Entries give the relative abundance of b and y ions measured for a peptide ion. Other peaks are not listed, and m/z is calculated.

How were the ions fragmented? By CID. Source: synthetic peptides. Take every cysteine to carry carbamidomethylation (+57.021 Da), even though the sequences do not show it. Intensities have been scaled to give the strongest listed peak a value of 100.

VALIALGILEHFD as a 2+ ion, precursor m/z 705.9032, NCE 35
281.1132 16 y2
284.1969 9 b3
397.2809 10 b4
415.7058 2 y7++
418.1721 25 y3
468.3181 30 b5
472.2478 3 y8++
507.7664 3 y9++
547.2147 42 y4
564.3084 5 y10++
565.8502 43 b11++
581.4021 60 b6
620.8505 15 y11++
638.4236 49 b7
639.3845 55 b12++
656.3690 14 y12++
660.2988 70 y5
751.5076 46 b8
773.3828 24 y6
830.4043 100 y7
864.5917 35 b9
943.4883 34 y8
993.6343 28 b10
1014.5255 35 y9
1127.6095 12 y10
1130.6932 49 b11
1240.6936 5 y11
1277.7616 2 b12

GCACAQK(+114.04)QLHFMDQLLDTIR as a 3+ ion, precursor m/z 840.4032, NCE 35
288.2030 3 y2
289.0965 6 b3
309.1845 3 y5++
365.7265 1 y6++
389.2507 22 y3
429.7558 4 y7++
445.6840 2 b7++
449.1272 6 b4
487.2693 9 y8++
504.2776 23 y4
509.7133 5 b8++
520.1642 10 b5
552.7896 4 y9++
566.2553 2 b9++
617.3617 35 y5
626.3237 10 y10++
634.7848 15 b10++
648.2228 10 b6
694.8532 32 y11++
708.3190 17 b11++
730.4457 28 y6
751.3952 34 y12++
773.8392 36 b12++
815.4245 23 y13++
831.3527 22 b13++
858.5043 28 y7
890.3607 16 b7
895.3820 13 b14++
936.4935 87 y14++
951.9240 15 b15++
973.5313 34 y8
1000.5228 49 y15++
1008.4661 44 b16++
1018.4193 16 b8
1036.0413 100 y16++
1065.9795 28 b17++
1104.5718 33 y9
1116.0566 46 y17++
1116.5034 48 b18++
1131.5034 17 b9
1151.5752 85 y18++
1173.0454 7 b19++
1231.5905 1 y19++
1251.6401 28 y10
1268.5623 5 b10
1388.6991 7 y11
1501.7832 2 y12

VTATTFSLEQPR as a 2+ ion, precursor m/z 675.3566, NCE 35
201.1234 2 b2
272.1717 73 y2
373.2082 8 b4
400.2303 69 y3
438.7323 17 y7++
474.2558 9 b5
489.2562 3 y8++
529.2729 78 y4
539.7800 3 y9++
575.2986 25 y10++
621.3243 26 b6
625.8224 6 y11++
642.3569 38 y5
708.3563 5 b7
729.3890 100 y6
821.4404 16 b8
876.4574 98 y7
950.4829 29 b9
977.5051 44 y8
1078.5527 86 y9
1149.5898 22 y10
1175.5942 1 b11

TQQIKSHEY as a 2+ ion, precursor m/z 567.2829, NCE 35
182.0812 3 y1
230.1135 32 b2
311.1237 3 y2
358.1721 19 b3
412.2247 12 b7++
448.1827 8 y3
452.7298 10 y7++
471.2562 15 b4
476.7460 100 b8++
516.7591 4 y8++
535.2147 20 y4
599.3511 1 b5
663.3097 29 y5
686.3832 5 b6
776.3937 27 y6
823.4421 28 b7
904.4523 40 y7
952.4847 2 b8

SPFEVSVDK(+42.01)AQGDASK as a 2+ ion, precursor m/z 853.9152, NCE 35
305.1819 7 y3
332.1605 6 b3
420.2089 4 y4
461.2031 16 b4
477.2303 20 y5
516.2559 3 b9++
530.7671 3 y10++
560.2715 29 b5
574.2831 2 y11++
605.2889 21 y6
623.8173 4 y12++
644.3144 4 b12++
647.3035 16 b6
676.3260 31 y7
688.3386 6 y13++
701.8279 8 b13++
737.3464 4 b14++
746.3719 32 b7
761.8728 14 y14++
780.8625 6 b15++
810.3992 7 y15++
846.4316 27 y8
861.3989 3 b8
961.4585 78 y9
1031.5044 9 b9
1060.5270 52 y10
1102.5415 15 b10
1147.5590 100 y11
1230.6001 18 b11
1246.6273 25 y12
1287.6216 4 b12
1375.6699 12 y13
1402.6486 11 b13
1473.6857 9 b14
1522.7384 2 y14
1560.7177 7 b15

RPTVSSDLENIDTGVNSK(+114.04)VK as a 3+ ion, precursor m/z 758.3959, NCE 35
246.1812 3 y2
254.1611 3 b2
271.1583 1 b5++
345.2007 2 y5++
355.2088 2 b3
372.1878 4 b7++
394.7349 2 y6++
423.2456 3 y7++
428.7298 5 b8++
454.2773 12 b4
473.7694 21 y8++
488.3191 11 y3
493.2511 16 b9++
531.2829 13 y9++
541.3093 11 b5
550.2725 66 b10++
575.3511 25 y4
587.8250 11 y10++
606.8146 56 b11++
628.3413 6 b6
644.8464 15 y11++
664.3281 16 b12++
689.3940 66 y5
709.3677 11 y12++
714.8519 58 b13++
743.3682 35 b7
765.9097 2 y13++
788.4625 26 y6
792.8969 9 b15++
823.4232 1 y14++
845.4839 73 y7
849.9183 11 b16++
856.4523 33 b8
866.9392 1 y15++
893.4343 9 b17++
910.4553 3 y16++
946.5316 51 y8
959.9894 4 y17++
985.4949 51 b9
1010.5133 2 y18++
1014.5032 13 b18++
1059.0397 2 y19++
1061.5586 100 y9
1064.0375 21 b19++
1099.5378 59 b10
1174.6426 9 y10
1212.6219 21 b11
1288.6855 5 y11
1327.6488 11 b12
1417.7281 1 y12
1428.6965 3 b13
1485.7180 2 b14
1584.7864 2 b15

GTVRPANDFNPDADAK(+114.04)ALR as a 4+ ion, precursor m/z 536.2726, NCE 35
159.0764 2 b2
175.1190 3 y1
288.2030 3 y2
291.6715 1 b6++
301.1927 1 y4++
336.7112 6 y5++
348.6930 5 b7++
357.5245 5 y9+++
359.2401 8 y3
394.2247 1 y6++
395.5388 3 y10+++
406.2065 10 b8++
414.2459 6 b4
429.7432 11 y7++
444.5616 7 y11+++
479.7407 27 b9++
482.9039 2 y12+++
487.2567 3 y8++
511.2987 1 b5
520.9182 6 y13+++
576.9482 8 y15+++
582.3358 2 b6
592.8046 38 y10++
601.3780 5 y4
618.9625 3 b17+++
628.9819 15 y16+++
642.8020 3 b12++
656.6572 12 b18+++
662.0047 100 y17+++
666.3387 17 y11++
672.4152 4 y5
696.3787 3 b7
723.8522 11 y12++
735.8340 2 b14++
771.3526 1 b15++
787.4421 3 y6
811.4057 8 b8
858.4792 5 y7
958.4741 1 b9
973.5061 2 y8
1072.5171 1 b10

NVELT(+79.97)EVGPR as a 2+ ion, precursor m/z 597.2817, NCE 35
175.1190 4 y1
214.1186 26 b2
272.1717 24 y2
329.1932 100 y3
343.1612 23 b3
426.2048 1 y7++
428.2616 27 y4
456.2453 12 b4
490.7261 7 y8++
540.2603 20 y9++
557.3042 13 y5
738.3182 25 y6
766.3019 7 b6
851.4023 35 y7
865.3703 25 b7
922.3918 5 b8
980.4448 41 y8